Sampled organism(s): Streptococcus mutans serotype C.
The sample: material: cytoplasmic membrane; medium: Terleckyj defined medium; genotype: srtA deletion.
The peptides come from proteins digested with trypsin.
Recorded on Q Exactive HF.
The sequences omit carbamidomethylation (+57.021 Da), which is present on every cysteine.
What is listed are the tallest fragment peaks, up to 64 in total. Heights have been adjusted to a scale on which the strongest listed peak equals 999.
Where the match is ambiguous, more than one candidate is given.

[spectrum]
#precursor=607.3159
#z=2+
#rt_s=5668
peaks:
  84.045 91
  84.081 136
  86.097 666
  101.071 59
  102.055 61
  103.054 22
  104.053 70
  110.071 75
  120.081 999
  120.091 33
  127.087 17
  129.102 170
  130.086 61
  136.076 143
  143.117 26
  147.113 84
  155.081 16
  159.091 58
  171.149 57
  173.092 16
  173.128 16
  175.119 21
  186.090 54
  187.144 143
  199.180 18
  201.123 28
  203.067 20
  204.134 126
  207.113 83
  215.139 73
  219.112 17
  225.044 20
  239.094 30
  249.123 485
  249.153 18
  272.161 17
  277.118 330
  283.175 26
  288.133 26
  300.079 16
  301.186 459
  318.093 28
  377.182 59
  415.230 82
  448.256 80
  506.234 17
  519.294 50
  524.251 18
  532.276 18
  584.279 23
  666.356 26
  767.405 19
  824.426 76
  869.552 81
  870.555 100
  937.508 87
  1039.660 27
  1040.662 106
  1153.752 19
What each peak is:
* 147.11 = y1
* 204.13 = y2
* 301.19 = y3
* 448.26 = y4
* 519.29 = y5
* 666.36 = y6
* 767.41 = y7
* 824.43 = y8
* 937.51 = y9
* 277.12 = b2
* 129.10 = y1-H2O
* 130.09 = y1-NH3
* 283.18 = y3-H2O
* 249.12 = a2
* 127.09 = int PG-CO
* 155.08 = int PG
* 219.11 = int FA
* 272.16 = int IGT
* 377.18 = int GTFA
* 84.05 = E-H2O immonium
* 84.08 = K-NH3 immonium
* 86.10 = L/I immonium
* 102.06 = E immonium
* 120.08 = F immonium
Sequences that fit: {"FEIGTFAFPGK": "99%"}
Calculated mass: 1212.6179 Da
Precursor error: -0.5 ppm
Matched intensity: 72%
Source protein: Multiple sugar-binding protein (msmE, Q00749)
Location: 288-298
Taxon: Streptococcus mutans
Observed mass: 1212.617 Da